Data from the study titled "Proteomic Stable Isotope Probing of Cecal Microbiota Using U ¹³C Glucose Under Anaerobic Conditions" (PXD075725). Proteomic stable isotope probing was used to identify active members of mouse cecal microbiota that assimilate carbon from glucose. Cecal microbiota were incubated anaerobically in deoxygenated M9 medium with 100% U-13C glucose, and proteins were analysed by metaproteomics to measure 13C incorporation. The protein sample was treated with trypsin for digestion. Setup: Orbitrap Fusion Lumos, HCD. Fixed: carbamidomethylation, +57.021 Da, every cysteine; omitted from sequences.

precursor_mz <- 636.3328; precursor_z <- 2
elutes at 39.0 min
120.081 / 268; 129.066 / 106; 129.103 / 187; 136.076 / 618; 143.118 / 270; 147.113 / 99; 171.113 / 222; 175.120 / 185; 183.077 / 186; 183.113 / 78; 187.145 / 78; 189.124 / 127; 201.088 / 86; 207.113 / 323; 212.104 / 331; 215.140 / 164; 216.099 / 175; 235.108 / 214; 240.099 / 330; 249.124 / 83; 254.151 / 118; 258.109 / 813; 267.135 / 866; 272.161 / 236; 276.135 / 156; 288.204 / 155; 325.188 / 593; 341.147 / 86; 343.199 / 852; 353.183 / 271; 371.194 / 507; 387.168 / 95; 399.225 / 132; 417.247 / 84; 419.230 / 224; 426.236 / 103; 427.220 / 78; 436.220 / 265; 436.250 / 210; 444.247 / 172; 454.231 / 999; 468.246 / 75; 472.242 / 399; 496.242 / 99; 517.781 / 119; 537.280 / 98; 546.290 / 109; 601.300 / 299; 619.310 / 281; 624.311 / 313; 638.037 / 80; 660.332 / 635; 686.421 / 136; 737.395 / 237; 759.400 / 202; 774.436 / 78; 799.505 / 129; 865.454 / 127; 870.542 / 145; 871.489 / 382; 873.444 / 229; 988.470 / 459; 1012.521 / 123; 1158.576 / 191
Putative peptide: IGIDNVNEELR
Est. probability: 90%
Alternatives: IGLDNVNEELR 10%
These differ only by I and L, which have the same mass.
Modified residues: none | Share of listed intensity explained: 18% | Bonds covered: 10 of 10 | Precursor neutral mass: 1270.651 Da | Order not shown by the fragments: none
Marked peaks, taking the likeliest candidate:
a2 143.118
b2 171.113
y1 175.120
y2 288.204
b4 399.225
y3 417.247
b5-NH3 496.242
y4 546.290
y5 660.332
y6 759.400
y7 873.444
y8 988.470
y10 1158.576
Further peaks fit a co-eluting peptide: EQFQLSSFQR (2+), giving b2 258.109, y4 537.280, y5 624.311, y6 737.395, y7 865.454, y8 1012.521